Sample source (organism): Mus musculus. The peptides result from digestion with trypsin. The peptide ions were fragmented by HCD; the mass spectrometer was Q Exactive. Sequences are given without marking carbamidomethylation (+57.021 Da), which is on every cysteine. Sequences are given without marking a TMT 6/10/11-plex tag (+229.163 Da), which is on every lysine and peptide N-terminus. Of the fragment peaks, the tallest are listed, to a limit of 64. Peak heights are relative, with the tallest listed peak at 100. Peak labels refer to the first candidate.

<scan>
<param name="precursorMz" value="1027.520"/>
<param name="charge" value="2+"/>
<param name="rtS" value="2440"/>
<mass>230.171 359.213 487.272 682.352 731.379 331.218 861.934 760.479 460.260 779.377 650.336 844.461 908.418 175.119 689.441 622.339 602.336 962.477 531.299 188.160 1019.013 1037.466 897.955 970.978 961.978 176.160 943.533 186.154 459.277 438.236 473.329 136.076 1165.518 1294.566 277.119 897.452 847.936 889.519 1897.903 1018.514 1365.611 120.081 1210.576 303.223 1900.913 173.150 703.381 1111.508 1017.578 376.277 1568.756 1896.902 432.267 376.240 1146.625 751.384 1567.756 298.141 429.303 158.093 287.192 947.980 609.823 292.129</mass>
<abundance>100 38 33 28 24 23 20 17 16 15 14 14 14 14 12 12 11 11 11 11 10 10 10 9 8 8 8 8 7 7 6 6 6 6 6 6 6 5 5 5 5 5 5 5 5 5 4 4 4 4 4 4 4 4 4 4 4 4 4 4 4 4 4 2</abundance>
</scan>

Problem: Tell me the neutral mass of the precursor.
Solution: Neutral mass = 2 × (m/z − 1.00728) = 2053.025 Da.

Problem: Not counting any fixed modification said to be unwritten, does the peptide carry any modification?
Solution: No reportable modification.

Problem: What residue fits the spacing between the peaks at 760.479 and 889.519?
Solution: The match is glutamate (E): gap 129.040, residue mass 129.043.

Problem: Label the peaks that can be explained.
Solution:
mz,ion
689.441,y4
760.479,y5
889.519,y6
1017.578,y7
1146.625,y8
359.213,b1
487.272,b2
650.336,b3
779.377,b4
908.418,b5
1037.466,b6
1165.518,b7
1294.566,b8
1365.611,b9
861.934,b10^2+
897.452,b11^2+
961.978,b12^2+
331.218,a1
459.277,a2
622.339,a3
751.384,a4
1018.514,p-H2O^2+
1019.013,p-NH3^2+
292.129,int. QY
429.303,int. AK
136.076,imm(Y)
230.171,tag ion
897.955,b11^2+ isotope
962.477,b12^2+ isotope

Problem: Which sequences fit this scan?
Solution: EQYEEEQEAKAEL (prob. 0.99)

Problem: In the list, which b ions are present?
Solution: b1, b2, b3, b4, b5, b6, b7, b8, b9, b10, b11 and b12.

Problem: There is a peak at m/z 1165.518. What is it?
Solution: mz=1165.518; ion=b7; description=the first 7 residues (EQYEEEQ), charge 1+